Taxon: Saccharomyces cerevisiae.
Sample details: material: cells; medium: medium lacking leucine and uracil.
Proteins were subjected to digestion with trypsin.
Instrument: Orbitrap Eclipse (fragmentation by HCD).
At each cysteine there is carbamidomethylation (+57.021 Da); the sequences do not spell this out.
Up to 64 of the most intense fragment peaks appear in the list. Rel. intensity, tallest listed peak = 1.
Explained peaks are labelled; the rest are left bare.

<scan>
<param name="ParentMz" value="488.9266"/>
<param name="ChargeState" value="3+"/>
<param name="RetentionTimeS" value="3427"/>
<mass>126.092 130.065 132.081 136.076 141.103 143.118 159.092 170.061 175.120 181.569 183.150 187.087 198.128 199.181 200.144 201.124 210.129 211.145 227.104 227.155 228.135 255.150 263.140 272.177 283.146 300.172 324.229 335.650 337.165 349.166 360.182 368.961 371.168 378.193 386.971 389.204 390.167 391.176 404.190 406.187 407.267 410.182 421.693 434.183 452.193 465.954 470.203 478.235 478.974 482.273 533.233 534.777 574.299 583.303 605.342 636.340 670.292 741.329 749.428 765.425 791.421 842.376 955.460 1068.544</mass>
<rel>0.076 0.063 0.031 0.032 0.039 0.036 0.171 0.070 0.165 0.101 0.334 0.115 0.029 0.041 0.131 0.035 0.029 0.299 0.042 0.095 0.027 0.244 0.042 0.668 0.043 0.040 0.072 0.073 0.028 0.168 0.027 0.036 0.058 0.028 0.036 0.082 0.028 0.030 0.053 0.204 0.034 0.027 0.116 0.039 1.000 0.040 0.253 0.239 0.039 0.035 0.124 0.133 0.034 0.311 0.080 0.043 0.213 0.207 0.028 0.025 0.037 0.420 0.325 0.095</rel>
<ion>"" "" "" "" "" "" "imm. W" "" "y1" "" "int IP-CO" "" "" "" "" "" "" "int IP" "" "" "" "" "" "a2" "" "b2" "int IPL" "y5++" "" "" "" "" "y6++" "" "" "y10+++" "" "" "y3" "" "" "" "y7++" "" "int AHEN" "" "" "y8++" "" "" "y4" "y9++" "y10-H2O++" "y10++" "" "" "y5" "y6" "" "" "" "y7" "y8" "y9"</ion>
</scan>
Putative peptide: WIPLLTAHENDR
Match probability: 99%
Modified residues: none; Calculated mass: 1463.7521 Da; Precursor error: +4.0 ppm; Intensity explained: 67%; Organism: Saccharomyces cerevisiae; Order not fixed by the main ion series: W1-I2, N10-D11